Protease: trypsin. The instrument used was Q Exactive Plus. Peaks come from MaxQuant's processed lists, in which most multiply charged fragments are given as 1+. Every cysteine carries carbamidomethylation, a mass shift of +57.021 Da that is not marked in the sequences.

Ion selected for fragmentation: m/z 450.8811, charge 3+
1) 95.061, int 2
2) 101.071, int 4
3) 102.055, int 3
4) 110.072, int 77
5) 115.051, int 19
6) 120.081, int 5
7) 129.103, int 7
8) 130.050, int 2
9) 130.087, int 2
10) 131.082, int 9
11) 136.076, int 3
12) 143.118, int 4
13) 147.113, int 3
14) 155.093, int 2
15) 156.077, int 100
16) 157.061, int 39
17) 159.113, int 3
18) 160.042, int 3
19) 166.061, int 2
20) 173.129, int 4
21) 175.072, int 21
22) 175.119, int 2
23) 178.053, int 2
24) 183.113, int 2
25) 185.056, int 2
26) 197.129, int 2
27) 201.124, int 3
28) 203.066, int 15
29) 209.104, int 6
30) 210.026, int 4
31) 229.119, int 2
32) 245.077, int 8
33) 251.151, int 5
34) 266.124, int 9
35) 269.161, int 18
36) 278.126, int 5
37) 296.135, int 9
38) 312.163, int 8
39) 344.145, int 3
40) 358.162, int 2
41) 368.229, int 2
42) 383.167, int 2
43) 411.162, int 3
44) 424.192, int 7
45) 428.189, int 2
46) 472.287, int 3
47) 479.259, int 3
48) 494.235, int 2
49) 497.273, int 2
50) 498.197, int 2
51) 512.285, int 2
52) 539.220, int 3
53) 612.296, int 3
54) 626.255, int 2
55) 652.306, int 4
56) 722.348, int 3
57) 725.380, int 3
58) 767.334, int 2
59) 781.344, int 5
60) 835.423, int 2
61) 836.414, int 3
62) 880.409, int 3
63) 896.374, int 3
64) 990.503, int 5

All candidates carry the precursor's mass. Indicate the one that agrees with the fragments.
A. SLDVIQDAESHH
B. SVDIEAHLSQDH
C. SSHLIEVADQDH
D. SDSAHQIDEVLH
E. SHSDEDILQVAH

The answer is D, SDSAHQIDEVLH. b and y ions matched: 2 for A, 1 for B, 2 for C, 10 for D and 1 for E.

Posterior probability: 0.99
Peaks accounted for:
156.077 y1
269.161 y2
368.229 y3
497.273 y4
612.296 y5
725.380 y6
990.503 y8
203.066 b2
498.197 b5
626.255 b6
251.151 y2-H2O
479.259 y4-H2O
836.414 y7-NH3
185.056 b2-H2O
175.072 a2
201.124 int ID-CO
209.104 int AH
229.119 int ID
245.077 int DE
266.124 int HQ
278.126 int SAH-H2O
296.135 int SAH
344.145 int DEV
358.162 int IDE
411.162 int DSAH
424.192 int SAHQ
494.235 int HQID
101.071 immonium Q
102.055 immonium E
110.072 immonium H